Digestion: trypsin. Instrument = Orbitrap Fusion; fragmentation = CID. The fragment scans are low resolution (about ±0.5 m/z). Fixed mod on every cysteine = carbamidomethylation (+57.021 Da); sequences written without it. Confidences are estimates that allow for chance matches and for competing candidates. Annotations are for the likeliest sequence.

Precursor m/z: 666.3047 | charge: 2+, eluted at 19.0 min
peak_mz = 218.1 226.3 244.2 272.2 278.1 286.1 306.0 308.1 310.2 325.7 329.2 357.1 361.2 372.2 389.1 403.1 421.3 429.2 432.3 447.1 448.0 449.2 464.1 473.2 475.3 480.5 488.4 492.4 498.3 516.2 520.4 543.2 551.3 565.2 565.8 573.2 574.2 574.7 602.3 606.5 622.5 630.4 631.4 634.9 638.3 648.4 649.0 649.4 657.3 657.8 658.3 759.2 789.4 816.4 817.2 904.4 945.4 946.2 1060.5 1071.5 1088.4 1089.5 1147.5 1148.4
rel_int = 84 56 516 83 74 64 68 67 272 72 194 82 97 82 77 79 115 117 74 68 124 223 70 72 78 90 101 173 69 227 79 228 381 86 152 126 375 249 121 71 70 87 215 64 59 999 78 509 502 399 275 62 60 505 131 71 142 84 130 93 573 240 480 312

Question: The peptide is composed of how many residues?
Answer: It contains 13 residues.

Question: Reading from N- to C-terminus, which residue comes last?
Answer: K = lysine.

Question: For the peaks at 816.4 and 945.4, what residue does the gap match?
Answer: A gap of 129.0 fits glutamate (E), residue mass 129.0.

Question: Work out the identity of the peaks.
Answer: 372.2 = y3, 429.2 = y4, 543.2 = y5, 658.3 = y6, 816.4 = y8, 945.4 = y9, 473.2 = y9^2, 1060.5 = y10, 1147.5 = y11, 574.2 = y11^2, 272.2 = b3, 516.2 = b5, 573.2 = b6, 789.4 = b8, 1088.4 = b11, 565.2 = y11-H2O^2, 498.3 = b5-H2O, 1071.5 = b11-NH3, 244.2 = y2 or a3, 657.3 = prec-H2O^2, 817.2 = y8 isotope, 946.2 = y9 isotope, 1089.5 = b11 isotope, 1148.4 = y11 isotope

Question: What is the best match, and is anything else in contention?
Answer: AISDEGTDNGQPK
Confidence: 99%

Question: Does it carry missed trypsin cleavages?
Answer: Missed cleavages: none.

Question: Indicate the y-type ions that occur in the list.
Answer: y3, y4, y5, y6, y8, y9, y10 and y11.

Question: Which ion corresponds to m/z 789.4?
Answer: The signal at m/z 789.4 corresponds to b8, namely the first 8 residues (AISDEGTD), charge 1+.